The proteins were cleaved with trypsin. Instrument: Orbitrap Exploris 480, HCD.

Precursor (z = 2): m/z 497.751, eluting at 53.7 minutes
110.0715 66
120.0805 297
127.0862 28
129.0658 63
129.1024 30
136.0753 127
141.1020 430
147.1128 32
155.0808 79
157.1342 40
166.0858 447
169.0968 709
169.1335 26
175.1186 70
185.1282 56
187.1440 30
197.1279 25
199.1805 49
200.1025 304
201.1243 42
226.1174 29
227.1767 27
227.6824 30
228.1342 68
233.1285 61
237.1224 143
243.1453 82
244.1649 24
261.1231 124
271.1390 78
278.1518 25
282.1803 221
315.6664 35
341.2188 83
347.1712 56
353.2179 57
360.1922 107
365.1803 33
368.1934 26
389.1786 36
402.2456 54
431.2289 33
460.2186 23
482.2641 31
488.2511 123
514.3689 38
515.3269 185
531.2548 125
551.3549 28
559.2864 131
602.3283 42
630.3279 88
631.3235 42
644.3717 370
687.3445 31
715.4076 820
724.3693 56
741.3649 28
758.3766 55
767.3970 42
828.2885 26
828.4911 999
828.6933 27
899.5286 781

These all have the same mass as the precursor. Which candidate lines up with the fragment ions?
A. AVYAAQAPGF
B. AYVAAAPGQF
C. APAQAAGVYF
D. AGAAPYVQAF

The answer is AGAAPYVQAF, option D. The counts of b and y ions that match are 1 for A, 1 for B, 3 for C and 11 for D.

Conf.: almost certain, 99%
Assignments: immonium F at 120.0805, b2 at 129.0658, immonium Y at 136.0753, y1 at 166.0858, b3 at 200.1025, y2 at 237.1224, a4 at 243.1453, b4 at 271.1390, y3-H2O at 347.1712, internal-PYV at 360.1922, y3 at 365.1803, b5 at 368.1934, internal-APYV at 431.2289, internal-PYVQ at 488.2511, b6 at 531.2548, internal-PYVQA at 559.2864, a7 at 602.3283, b7 at 630.3279, y6 at 724.3693, b8-NH3 at 741.3649, b8 at 758.3766